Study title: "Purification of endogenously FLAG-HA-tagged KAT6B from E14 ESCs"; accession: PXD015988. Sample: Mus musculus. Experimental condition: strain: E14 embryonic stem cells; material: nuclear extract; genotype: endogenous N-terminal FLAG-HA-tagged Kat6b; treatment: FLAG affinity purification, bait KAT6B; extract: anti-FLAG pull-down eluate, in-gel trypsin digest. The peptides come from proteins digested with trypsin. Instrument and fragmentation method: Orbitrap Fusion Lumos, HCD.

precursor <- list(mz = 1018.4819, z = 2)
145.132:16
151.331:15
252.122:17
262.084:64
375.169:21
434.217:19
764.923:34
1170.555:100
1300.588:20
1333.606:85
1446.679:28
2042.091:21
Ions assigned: y(3) 434.217, y(11) 1170.555, y(12) 1333.606, y(13) 1446.679, b(2) 262.084, b(3) 375.169
Proposed peptide: M(+15.99)NLSQLYGSSTAGYIVC(+57.02)R
Posterior probability: 0.90
Chemical formula: C86H138N24O29S2
Theoretical neutral mass: 2034.9503 Da
Mass error: -0.5 ppm
Explained intensity: 72%
Precursor neutral mass: 2034.949 Da
Order taken from the database: M1-N2, S4-Q5, G8-I15, V16-R18